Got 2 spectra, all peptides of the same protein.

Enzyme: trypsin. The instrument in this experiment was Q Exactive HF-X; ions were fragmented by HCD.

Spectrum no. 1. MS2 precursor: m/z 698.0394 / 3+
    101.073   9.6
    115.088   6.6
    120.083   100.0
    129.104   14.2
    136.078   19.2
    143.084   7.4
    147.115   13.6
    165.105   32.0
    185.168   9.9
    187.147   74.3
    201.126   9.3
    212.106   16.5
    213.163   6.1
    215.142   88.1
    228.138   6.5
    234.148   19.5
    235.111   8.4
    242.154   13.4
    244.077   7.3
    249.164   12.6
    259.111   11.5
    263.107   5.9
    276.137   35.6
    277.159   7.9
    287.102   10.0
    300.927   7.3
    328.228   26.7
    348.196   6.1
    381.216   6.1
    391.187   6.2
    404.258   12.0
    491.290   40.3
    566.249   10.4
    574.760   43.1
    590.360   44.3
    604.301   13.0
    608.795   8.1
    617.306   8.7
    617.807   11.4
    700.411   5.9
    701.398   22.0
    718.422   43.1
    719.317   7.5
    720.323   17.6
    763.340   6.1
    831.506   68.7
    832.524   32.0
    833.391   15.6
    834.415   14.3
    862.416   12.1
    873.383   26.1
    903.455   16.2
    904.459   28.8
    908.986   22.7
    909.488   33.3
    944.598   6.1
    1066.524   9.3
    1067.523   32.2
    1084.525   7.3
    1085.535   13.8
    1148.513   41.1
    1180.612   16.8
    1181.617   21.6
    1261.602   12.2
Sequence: FQSDREVGNDILQVSGLSK
How sure: 99%
Identified fragments: Q immonium at 101.073, F immonium at 120.083, y1-H2O at 129.104, y1 at 147.115, int(LS) at 201.126, int(QV) at 228.138, y2 at 234.148, int(LQ) at 242.154, b2-NH3 at 259.111, b2 at 276.137, int(GND) at 287.102, y4 at 404.258, y5 at 491.290, b10-NH3(2+) at 566.249, b10(2+) at 574.760, y6 at 590.360, y7-H2O at 700.411, y7-NH3 at 701.398, y7 at 718.422, b6 at 763.340, y8 at 831.506, b7 at 862.416, y17(2+) at 908.986, y17(2+) isotope at 909.488, y9 at 944.598, b10 at 1148.513, b11 at 1261.602

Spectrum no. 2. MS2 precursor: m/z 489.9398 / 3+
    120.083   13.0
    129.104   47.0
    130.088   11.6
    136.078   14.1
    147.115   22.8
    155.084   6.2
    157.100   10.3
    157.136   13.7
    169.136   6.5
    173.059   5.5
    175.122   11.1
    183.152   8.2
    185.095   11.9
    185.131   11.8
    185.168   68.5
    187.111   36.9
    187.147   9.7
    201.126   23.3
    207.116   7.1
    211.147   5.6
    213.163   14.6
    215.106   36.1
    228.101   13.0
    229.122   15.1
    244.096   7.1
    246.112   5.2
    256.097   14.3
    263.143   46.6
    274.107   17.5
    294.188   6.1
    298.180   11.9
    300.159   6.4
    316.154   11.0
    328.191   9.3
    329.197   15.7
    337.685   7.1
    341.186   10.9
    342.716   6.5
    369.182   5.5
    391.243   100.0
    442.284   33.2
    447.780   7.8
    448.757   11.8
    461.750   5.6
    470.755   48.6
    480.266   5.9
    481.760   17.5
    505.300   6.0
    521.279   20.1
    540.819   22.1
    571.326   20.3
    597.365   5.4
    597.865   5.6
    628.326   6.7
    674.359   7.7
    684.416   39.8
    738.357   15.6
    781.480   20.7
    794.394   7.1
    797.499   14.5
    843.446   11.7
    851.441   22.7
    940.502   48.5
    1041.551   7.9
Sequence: VIDVTPGSFYNKK
How sure: 99%
Identified fragments: F immonium at 120.083, y1-H2O at 129.104, y1-NH3 at 130.088, Y immonium at 136.078, y1 at 147.115, a2 at 185.168, b2 at 213.163, int(VTP) at 298.180, int(DVT) at 316.154, b3 at 328.191, y8-H2O(2+) at 461.750, y8(2+) at 470.755, y9(2+) at 521.279, y11(2+) at 628.326, y7 at 843.446, y8 at 940.502, y9 at 1041.551

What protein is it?
ABC transporter ATP-binding protein (ykpA, A0A1D2KY73, Brochothrix thermosphacta).

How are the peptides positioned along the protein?
FQSDREVGNDILQVSGLSK (310-328), VIDVTPGSFYNKK (506-518).

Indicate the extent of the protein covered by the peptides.
Of 529 residues, they cover 32 (6%).